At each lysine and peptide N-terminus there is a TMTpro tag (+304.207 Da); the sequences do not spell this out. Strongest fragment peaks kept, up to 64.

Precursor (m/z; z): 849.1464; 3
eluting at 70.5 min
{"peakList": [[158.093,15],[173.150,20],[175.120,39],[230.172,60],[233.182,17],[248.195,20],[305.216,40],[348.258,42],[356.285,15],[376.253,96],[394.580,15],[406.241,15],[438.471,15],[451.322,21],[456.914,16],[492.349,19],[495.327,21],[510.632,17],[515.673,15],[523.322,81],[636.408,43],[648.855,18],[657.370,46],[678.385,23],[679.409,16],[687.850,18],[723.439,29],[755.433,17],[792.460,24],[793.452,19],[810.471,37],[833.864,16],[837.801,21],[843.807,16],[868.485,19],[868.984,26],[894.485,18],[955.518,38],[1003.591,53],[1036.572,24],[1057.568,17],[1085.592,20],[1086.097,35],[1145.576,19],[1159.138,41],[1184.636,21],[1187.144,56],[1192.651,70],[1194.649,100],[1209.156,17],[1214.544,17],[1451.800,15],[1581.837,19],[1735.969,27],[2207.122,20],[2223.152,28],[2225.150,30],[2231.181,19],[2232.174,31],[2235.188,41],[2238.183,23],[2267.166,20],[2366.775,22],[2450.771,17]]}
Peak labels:
b1: 376.253
b2: 523.322
y7: 1003.591
b3: 636.408
a1: 348.258
whole tag: 305.216
y15²⁺: 955.518
b5: 810.471
y17²⁺ isotope: 1086.097
b4: 723.439
y13: 1735.969
y13²⁺ isotope: 868.984
b5-H2O: 792.460
b7: 1036.572
y1: 451.322
a2: 495.327
y17²⁺: 1085.592
y13²⁺: 868.485
y5: 793.452
y11²⁺: 755.433
y4: 679.409
Candidate: AFLSSPEHVNRPINGNGK (99%)
Modifications: only the fixed ones; Precursor error: +4.5 ppm; Share of listed intensity explained: 39%; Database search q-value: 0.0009; Precursor neutral mass: 2544.417 Da

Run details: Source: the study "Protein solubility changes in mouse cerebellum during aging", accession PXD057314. This sample is of Mus musculus origin. The sample: run type: fraction series; material: cerebellum; fraction: 20. Digest: trypsin. Setup: Orbitrap Exploris 480, HCD.